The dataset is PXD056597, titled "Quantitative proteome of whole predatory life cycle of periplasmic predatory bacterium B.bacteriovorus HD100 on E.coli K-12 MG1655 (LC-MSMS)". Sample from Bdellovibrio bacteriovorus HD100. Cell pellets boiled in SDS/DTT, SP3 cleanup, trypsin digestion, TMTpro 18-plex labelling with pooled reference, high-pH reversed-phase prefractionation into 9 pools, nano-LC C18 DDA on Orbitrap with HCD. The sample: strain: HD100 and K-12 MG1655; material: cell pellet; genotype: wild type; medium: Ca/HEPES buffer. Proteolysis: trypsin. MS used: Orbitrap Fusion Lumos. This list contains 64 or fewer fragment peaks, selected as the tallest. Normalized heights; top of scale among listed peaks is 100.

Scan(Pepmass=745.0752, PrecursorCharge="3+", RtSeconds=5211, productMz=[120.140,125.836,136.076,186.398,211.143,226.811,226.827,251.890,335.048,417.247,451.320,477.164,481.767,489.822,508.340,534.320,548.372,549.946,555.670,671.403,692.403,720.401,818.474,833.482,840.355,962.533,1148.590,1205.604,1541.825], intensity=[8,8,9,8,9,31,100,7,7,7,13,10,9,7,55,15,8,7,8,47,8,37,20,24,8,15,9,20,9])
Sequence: [+304.2071]-ATGWLEADGPLFYGK[+304.2071]
ID confidence: 99%
Modifications: a TMTpro tag on the N-terminus and a TMTpro tag on K15
Elemental formula: C93[13C]14H159N19[15N]4O28
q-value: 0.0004
Protein: Uncharacterized protein (Bd1633, Q6MMJ5)
Species: Bdellovibrio bacteriovorus
Annotation: 451.320 (y1), 508.340 (y2), 671.403 (y3), 818.474 (y4), 534.320 (b3), 720.401 (b4), 833.482 (b5), 962.533 (b6), 1148.590 (b8), 1205.604 (b9), 692.403 (a4), 211.143 (internal PL), 136.076 (immonium Y)